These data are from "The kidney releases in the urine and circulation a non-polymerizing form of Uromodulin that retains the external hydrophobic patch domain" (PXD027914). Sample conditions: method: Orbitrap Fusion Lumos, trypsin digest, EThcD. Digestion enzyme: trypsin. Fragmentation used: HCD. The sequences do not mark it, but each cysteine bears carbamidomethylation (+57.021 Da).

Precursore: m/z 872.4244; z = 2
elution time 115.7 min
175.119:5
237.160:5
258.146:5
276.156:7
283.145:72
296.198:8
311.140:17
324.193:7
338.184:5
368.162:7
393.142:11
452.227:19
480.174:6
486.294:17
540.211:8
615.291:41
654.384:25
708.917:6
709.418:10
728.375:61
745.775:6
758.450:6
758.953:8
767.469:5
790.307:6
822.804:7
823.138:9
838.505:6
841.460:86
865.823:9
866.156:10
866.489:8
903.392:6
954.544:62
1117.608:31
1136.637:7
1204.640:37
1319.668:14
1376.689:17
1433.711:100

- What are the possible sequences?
  FYGGDSYIILYNYR
Match confidence: 99%

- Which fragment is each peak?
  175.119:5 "y1"
237.160:5 "unknown"
258.146:5 "unknown"
276.156:7 "unknown"
283.145:72 "a2"
296.198:8 "unknown"
311.140:17 "b2"
324.193:7 "unknown"
338.184:5 "y2"
368.162:7 "b3"
393.142:11 "int YGGD"
452.227:19 "y3"
480.174:6 "unknown"
486.294:17 "unknown"
540.211:8 "b5"
615.291:41 "y4"
654.384:25 "unknown"
708.917:6 "unknown"
709.418:10 "unknown"
728.375:61 "y5"
745.775:6 "unknown"
758.450:6 "unknown"
758.953:8 "unknown"
767.469:5 "unknown"
790.307:6 "b7"
822.804:7 "unknown"
823.138:9 "unknown"
838.505:6 "unknown"
841.460:86 "y6"
865.823:9 "unknown"
866.156:10 "unknown"
866.489:8 "unknown"
903.392:6 "b8"
954.544:62 "y7"
1117.608:31 "y8"
1136.637:7 "unknown"
1204.640:37 "y9"
1319.668:14 "y10"
1376.689:17 "y11"
1433.711:100 "y12"